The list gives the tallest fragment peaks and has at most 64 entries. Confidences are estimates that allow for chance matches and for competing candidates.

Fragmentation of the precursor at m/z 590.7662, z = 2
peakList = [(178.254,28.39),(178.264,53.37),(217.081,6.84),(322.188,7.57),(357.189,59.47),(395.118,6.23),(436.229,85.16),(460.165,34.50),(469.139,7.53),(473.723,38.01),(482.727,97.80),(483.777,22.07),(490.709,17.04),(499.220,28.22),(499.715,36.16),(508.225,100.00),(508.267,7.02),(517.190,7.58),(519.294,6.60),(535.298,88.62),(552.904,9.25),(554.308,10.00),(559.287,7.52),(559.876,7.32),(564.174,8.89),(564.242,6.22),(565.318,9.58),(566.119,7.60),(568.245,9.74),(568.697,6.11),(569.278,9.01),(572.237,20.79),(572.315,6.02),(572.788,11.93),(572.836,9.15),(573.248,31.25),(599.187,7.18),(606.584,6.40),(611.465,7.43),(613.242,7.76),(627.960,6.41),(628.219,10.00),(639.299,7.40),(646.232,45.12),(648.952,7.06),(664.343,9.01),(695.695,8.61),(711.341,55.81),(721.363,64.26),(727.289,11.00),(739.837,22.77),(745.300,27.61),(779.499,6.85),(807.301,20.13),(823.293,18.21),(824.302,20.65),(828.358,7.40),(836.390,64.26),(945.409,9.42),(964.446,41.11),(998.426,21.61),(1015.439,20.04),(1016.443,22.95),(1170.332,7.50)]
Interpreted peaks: y2 = 322.19 | y3 = 436.23 | y4 = 535.30 | y5 = 664.34 | y6 = 721.36 | y7 = 836.39 | y8 = 964.45 | y8++ = 482.73 | b2 = 217.08 | b4 = 460.17 | b5 = 517.19 | b6 = 646.23 | b7 = 745.30 | b9 = 1015.44 | b9++ = 508.23 | y8-H2O++ = 473.72 | b6-H2O = 628.22 | b7-H2O = 727.29 | b9-NH3 = 998.43 | b9-H2O++ = 499.22 | b9-NH3++ = 499.72 | b9 iso1 = 1016.44
Sequences that fit:
  SEQDGEVNRF, probability 99%
PTMs: none; Elemental formula: C48H73N15O20; Backbone bonds with an ion: 8 of 9; Protein match: Intermediate filament family orphan 2 (IFFO2, Q5TF58); Residues: 338-347; Taxon: Homo sapiens; Measured neutral mass: 1179.518 Da

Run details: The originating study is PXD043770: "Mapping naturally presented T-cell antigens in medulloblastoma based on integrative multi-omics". Origin (species): Homo sapiens. Sample details: material: brain tumor tissue; clinical group: medulloblastoma; extract: HLA class I immunoprecipitation (W6/32). The peptides were measured without protease digestion. Data were collected with CID fragmentation on Orbitrap Fusion Lumos.